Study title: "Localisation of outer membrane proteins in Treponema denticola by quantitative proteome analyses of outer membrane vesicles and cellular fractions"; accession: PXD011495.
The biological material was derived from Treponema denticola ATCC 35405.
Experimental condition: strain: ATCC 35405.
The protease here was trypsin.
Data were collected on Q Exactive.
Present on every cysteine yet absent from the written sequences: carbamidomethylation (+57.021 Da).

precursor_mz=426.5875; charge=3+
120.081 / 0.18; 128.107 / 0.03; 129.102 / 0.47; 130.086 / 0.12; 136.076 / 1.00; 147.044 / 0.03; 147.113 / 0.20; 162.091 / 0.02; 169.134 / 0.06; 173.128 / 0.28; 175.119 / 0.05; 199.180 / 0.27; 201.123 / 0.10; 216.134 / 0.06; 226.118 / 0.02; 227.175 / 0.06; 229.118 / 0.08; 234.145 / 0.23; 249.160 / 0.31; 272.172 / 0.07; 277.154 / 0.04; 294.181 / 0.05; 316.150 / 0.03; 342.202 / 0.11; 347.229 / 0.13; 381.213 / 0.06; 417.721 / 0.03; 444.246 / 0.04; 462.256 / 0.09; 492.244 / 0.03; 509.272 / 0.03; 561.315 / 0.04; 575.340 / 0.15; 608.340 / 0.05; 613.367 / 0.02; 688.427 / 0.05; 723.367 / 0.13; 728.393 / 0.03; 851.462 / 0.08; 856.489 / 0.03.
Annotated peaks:
y1 +K	147.113
y2 +F	294.181
y3 +S	381.213
y4 +Q	509.272
y5 +V	608.340
y6 +D	723.367
y7 +K	851.462
b2 +II	227.175
y1-H2O	129.102
y1-NH3	130.086
y2-NH3	277.154
y4-NH3	492.244
y7-NH3^2+	417.721
a2	199.180
int SLKD	444.246
Imm-F	120.081
Proposed peptide: IISLKDVQSFK
Confidence: 0.99
Other contenders: none in contention
Modifications: none; Monoisotopic mass: 1276.7391 Da; Precursor mass error: +1.2 ppm; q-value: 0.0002; Protein's organism: Treponema denticola; Measured neutral mass: 1276.741 Da